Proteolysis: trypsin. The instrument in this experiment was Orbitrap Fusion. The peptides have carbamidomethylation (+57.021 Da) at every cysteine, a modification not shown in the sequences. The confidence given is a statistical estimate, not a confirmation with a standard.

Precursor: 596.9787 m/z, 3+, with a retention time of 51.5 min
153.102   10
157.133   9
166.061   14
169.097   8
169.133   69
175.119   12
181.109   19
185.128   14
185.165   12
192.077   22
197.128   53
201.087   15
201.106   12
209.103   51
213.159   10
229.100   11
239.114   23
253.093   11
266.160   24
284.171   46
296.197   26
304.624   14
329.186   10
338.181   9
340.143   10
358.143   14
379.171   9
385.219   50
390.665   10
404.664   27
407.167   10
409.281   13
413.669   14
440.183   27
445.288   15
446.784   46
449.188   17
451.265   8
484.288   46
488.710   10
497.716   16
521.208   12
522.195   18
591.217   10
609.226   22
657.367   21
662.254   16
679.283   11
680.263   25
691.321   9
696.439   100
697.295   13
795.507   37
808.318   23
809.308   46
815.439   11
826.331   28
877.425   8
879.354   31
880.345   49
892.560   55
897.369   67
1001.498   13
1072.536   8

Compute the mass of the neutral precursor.
The value is 1787.914 Da, the product of (m/z − 1.00728) and 3.

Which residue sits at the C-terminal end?
Lysine, K.

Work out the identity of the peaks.
284.171 (y2 +HK), 385.219 (y3 +T), 484.288 (y4 +V), 696.439 (y6 +VI), 795.507 (y7 +V), 892.560 (y8 +P), 446.784 (y8++), 697.295 (b7), 826.331 (b8 +E), 413.669 (b8++), 897.369 (b9 +A), 449.188 (b9++), 497.716 (b10++ +P), 266.160 (y2-H2O), 407.167 (b4-NH3), 521.208 (b5-H2O), 522.195 (b5-NH3), 609.226 (b6-NH3), 304.624 (b6-H2O++), 679.283 (b7-H2O), 680.263 (b7-NH3), 340.143 (b7-H2O++), 808.318 (b8-H2O), 809.308 (b8-NH3), 404.664 (b8-H2O++), 879.354 (b9-H2O), 880.345 (b9-NH3), 440.183 (b9-H2O++), 488.710 (b10-H2O++), 169.097 (int AP), 169.133 (int PV-CO), 185.165 (int VI-CO), 197.128 (int PV), 201.087 (int AE), 213.159 (int VI), 239.114 (int TH), 253.093 (int HD), 296.197 (int PVV), 338.181 (int VTH), 409.281 (int PVVI), 451.265 (int IVTH)

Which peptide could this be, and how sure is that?
1) QTGHDSAEAPVVIVTHK	0.99
Looks chimeric with: AHPMEFAGESAPDKAAR (3+, m/z 595.62): 175.119 (y1), 209.103 (b2), 445.288 (y4), 657.367 (y6), 815.439 (y8), 1001.498 (y10), 1072.536 (y11)